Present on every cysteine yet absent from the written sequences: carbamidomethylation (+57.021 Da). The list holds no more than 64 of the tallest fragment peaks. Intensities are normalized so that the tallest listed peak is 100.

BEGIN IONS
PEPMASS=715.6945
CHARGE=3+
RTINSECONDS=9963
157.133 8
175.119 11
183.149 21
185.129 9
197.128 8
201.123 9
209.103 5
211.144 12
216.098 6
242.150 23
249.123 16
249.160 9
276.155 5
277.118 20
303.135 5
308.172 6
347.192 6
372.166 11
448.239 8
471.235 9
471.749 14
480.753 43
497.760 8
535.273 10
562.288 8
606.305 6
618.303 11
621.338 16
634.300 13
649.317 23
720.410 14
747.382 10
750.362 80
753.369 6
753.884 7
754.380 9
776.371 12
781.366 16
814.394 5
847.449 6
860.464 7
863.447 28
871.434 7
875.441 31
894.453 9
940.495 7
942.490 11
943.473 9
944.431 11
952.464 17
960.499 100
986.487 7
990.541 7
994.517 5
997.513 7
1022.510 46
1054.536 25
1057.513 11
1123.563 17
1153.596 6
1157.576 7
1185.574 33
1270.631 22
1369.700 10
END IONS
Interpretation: none found
Precursor neutral mass: 2144.062 Da

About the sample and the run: Recorded for this sample: organism: Synechococcus; treatment: cyanophage infection. Enzymatic digestion was performed using trypsin. Fragmentation was carried out by HCD, with Q Exactive as the instrument.